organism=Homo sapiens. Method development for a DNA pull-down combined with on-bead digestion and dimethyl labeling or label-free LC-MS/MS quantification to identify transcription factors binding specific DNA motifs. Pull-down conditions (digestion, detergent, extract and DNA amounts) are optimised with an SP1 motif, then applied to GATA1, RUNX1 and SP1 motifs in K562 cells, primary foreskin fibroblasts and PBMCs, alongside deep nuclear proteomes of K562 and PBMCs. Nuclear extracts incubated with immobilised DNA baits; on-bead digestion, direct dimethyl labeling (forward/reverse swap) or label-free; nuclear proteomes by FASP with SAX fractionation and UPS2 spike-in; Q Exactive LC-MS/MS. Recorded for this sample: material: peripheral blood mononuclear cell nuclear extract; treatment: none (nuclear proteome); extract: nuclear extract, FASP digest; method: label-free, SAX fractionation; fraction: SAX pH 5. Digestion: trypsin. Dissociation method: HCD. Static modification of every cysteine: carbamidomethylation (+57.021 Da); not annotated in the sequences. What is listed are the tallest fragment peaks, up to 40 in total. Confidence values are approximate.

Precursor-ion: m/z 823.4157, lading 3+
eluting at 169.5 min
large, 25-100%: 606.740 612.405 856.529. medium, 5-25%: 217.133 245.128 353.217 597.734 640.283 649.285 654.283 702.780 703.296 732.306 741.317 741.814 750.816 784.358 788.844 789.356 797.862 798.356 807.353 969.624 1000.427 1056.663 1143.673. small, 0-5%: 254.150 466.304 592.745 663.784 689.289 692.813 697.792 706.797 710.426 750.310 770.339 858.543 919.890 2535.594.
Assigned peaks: 612.405 y6 | 856.529 y8 +PF | 969.624 y9 +L | 1143.673 y11 +SS | 703.296 b6 | 606.740 b11++ | 706.797 b13++ +IS | 750.310 b14++ +S | 597.734 b11-H2O++ | 654.283 b12-H2O++ | 697.792 b13-H2O++ | 741.317 b14-H2O++ | 797.862 b15-H2O++ | 798.356 b15-NH3++ | 217.133 PF-CO internal | 245.128 PF internal | 254.150 PGV internal | 353.217 PGVV internal | 466.304 PGVVL internal | 741.814 b14-H2O++ isotope | 750.816 b14++ isotope
Suggested sequence: EDSENKDHAGEISSLPFPGVVLK [probable]
Theoretical neutral mass: 2467.2231 Da
Precursor mass error: +0.9 ppm
Cleavages seen: 7 of 22
Precursor neutral mass: 2467.225 Da